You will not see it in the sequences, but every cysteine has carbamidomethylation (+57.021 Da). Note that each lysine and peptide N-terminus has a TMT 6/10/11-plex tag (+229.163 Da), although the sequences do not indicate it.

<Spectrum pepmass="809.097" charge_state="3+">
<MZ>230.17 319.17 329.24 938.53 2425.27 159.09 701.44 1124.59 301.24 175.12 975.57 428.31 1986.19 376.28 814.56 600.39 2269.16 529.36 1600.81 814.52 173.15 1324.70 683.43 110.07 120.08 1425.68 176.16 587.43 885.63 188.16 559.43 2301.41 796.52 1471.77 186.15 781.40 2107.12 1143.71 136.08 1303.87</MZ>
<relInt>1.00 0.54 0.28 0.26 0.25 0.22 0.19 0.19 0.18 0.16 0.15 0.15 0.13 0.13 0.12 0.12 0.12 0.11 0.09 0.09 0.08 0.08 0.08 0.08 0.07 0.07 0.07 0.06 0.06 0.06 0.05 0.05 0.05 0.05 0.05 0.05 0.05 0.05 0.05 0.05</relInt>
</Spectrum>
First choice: VVTATLWGEDADKFDGSR
How sure: very high
Mods: only the fixed ones
Formula: C102[13C]8H171N25[15N]2O34
Calculated mass: 2424.2691 Da
Bonds covered: 11 of 17
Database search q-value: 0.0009
Residues the ladder does not order: G8-D10, A11-D12, K13-D15, G16-S17
Matched peaks:
* 120.08 = immonium F
* 159.09 = immonium W
* 175.12 = y1
* 230.17 = intact tag
* 301.24 = a1
* 319.17 = y3
* 329.24 = b1
* 428.31 = b2
* 529.36 = b3
* 600.39 = b4
* 683.43 = b5-H2O
* 701.44 = b5
* 796.52 = b6-H2O
* 814.52 = b6
* 938.53 = y6
* 1124.59 = y8
* 1425.68 = y11
* 2107.12 = b15
* 2425.27 = p

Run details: Sample organism: Homo sapiens. Conditions of this sample: strain: iPSC line with NKX2-1 GFP and SFTPC tdTomato reporters; material: iPSC-derived alveolar epithelial type 2 cells; genotype: doxycycline-inducible KRAS G12D in AAVS1; extract: whole proteome; tmt mix: doxycycline vs vehicle. Cleaved with trypsin. Recorded on Q Exactive HF-X. Fragments with a clear isotope pattern were recalculated as singly charged ions.